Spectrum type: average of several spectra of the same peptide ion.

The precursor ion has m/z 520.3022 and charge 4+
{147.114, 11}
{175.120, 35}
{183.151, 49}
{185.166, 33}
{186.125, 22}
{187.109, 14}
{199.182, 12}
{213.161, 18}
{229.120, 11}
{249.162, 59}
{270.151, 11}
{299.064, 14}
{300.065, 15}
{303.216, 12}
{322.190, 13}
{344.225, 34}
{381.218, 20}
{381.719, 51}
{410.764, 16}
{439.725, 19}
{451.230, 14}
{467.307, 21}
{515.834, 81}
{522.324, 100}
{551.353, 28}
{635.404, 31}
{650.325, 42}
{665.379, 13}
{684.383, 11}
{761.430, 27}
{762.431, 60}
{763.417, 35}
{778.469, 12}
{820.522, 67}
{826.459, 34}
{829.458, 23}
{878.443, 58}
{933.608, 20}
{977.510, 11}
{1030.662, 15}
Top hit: LAHEAQLDVAPLGKIPHLR
Chance of being right: 99%
Competing matches: none found
Mods: none | Theoretical neutral mass: 2077.1796 Da | Share of listed intensity explained: 57% | Bond coverage: 12 of 18 | Source protein: Phosphoserine phosphatase (serB, P0AGB0)
Peaks accounted for: y1 = 175.120; int. GK = 186.125; int. LD = 229.120; b3 = 322.190; y9 3+ = 344.225; y7 2+ = 410.764; b8 2+ = 439.725; b4 = 451.230; y8 2+ = 467.307; y9 2+ = 515.834; y4 = 522.324; y10 2+ = 551.353; y5 = 635.404; b6 = 650.325; b7 = 763.417; y7 = 820.522; b8 = 878.443; y8 = 933.608; b9 = 977.510; y9 = 1030.662

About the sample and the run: Sampled organism(s): Escherichia coli. Fragmentation mode: HCD.